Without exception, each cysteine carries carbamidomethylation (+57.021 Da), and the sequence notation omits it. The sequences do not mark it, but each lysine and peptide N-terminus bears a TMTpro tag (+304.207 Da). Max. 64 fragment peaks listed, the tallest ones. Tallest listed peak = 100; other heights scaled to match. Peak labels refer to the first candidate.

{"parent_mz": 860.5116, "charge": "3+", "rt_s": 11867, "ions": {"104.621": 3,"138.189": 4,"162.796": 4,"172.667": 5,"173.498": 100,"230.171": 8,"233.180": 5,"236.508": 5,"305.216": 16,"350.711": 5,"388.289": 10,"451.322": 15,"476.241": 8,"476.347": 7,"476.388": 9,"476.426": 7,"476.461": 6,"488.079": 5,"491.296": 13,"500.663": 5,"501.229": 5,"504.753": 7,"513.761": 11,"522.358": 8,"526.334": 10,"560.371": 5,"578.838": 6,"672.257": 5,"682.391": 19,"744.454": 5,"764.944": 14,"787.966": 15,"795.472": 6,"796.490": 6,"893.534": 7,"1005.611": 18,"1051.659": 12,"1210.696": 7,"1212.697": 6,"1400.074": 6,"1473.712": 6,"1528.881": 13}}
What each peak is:
  451.322 y(1)
  522.358 y(2)
  682.391 y(3)
  795.472 y(4)
  1005.611 y(6)
  1528.881 y(11)
  764.944 y(11)²⁺
  491.296 b(1)
  1051.659 b(4)
  526.334 b(4)²⁺
  744.454 b(8)²⁺
  787.966 b(9)²⁺
  305.216 whole tag
Proposed peptide: WAGKPPELSPLICAK (almost certain, 99%)
Modifications: only the fixed ones
Molecular formula: C101[13C]21H198N22[15N]6O29S
Calculated mass: 2578.5127 Da
Intensity explained: 38%
Bond coverage: 8 of 14
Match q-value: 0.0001
Protein: Zinc finger C3HC-type protein 1 (Zc3hc1, Q80YV2)
Residues: 90-104
Measured neutral mass: 2578.513 Da
Order not shown by the fragments: A2-K4, P5-L8, P10-L11

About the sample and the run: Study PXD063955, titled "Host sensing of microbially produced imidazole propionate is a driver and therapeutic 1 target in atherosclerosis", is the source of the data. The biological source of the sample is Mus musculus. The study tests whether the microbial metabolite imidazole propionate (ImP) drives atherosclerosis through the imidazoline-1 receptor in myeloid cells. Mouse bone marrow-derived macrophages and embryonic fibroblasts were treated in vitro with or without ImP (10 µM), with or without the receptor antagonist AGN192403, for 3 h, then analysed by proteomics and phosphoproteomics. The protein sample was treated with trypsin for digestion. Which instrument and fragmentation? Orbitrap Fusion and HCD.